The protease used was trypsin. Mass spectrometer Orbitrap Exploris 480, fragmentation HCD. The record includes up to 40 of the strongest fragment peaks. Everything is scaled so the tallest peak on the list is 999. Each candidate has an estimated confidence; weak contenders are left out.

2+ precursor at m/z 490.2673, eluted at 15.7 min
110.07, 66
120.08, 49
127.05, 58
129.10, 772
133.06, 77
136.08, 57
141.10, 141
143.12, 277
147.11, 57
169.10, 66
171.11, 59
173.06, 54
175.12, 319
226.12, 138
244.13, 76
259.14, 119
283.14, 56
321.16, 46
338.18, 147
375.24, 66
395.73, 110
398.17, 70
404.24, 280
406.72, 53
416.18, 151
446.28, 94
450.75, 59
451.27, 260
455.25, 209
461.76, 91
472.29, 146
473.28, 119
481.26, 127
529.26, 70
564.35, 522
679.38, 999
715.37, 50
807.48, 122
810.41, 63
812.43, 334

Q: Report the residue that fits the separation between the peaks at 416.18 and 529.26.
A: The spacing of 113.08 matches leucine or isoleucine (L/I), whose residue mass is 113.08.

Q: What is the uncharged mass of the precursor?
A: Multiplying (m/z − 1.00728) by 2 gives a neutral mass of 978.520 Da.

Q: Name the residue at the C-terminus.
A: Arginine, symbol R.

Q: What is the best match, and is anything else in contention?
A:
* GDKDLLYR, probability 0.99

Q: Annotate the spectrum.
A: {"175.12": "y1", "338.18": "y2", "451.27": "y3", "564.35": "y4", "679.38": "y5", "807.48": "y6", "404.24": "y6++", "461.76": "y7++", "173.06": "b2", "416.18": "b4", "529.26": "b5", "321.16": "y2-NH3", "395.73": "y6-NH3++", "283.14": "b3-H2O", "398.17": "b4-H2O", "481.26": "p-H2O++", "244.13": "int. DK", "136.08": "immonium Y"}

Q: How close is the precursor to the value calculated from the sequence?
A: From the calculated m/z, 490.2640, an error of +6.7 ppm follows.